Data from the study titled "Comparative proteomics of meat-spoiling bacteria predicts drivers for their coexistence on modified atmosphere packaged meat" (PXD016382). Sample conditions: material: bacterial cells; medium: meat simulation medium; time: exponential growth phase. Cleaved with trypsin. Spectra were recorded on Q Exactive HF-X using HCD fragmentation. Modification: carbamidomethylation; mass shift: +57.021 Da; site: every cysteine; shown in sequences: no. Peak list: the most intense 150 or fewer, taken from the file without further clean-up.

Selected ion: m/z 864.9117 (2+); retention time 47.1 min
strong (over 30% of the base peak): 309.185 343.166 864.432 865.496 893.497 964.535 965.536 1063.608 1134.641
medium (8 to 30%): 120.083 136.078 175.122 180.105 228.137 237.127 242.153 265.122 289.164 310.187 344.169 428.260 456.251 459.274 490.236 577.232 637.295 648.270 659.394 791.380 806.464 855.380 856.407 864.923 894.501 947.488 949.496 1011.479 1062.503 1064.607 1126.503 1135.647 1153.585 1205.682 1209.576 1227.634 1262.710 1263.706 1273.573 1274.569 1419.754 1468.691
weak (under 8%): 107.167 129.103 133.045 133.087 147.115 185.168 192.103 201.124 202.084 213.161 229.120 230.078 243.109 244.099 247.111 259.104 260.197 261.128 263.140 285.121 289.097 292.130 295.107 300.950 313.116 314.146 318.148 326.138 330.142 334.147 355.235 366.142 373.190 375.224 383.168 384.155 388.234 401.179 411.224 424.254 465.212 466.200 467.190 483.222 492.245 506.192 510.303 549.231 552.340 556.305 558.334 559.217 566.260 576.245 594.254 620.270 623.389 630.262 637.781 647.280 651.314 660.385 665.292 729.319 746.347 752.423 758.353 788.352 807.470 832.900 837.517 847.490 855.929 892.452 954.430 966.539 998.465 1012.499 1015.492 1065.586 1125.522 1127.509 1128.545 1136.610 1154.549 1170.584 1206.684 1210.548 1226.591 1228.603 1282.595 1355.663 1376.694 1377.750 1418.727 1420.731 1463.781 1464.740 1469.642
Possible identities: {"IM[Oxidation]GEEGFGNQFQDLK": "90%"}
Modifications: oxidation on M2
Elemental formula: C75H113N19O26S
Calculated mass: 1727.7825 Da
Intensity explained: 7%
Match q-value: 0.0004
Source protein: Inositol monophosphatase (CKN69_11220, A0A7Z8CXJ4)
Species: Carnobacterium divergens
Residues the ladder does not order: I1-M2, G6-F7, N9-Q12
Interpreted peaks: 120.083 imm(F) | 129.103 y1-H2O | 147.115 y1 | 260.197 y2 | 261.128 b2 | 318.148 b3 | 375.224 y3 | 576.245 b5 | 856.407 prec-NH3^2 | 892.452 y7 | 949.496 y8 | 1153.585 y10 | 1282.595 y11 | 1468.691 y13 | 1469.642 b13
Probably co-isolated: YTSNGAAVASFTVAVNR (2+, m/z 864.45): 175.122 y1 | 265.122 b2 | 289.164 y2 | 388.234 y3 | 459.274 y4 | 466.200 b4 | 594.254 b6 | 665.292 b7 | 806.464 y7 | 893.497 y8 | 964.535 y9 | 1134.641 y11 | 1205.682 y12 | 1463.781 y15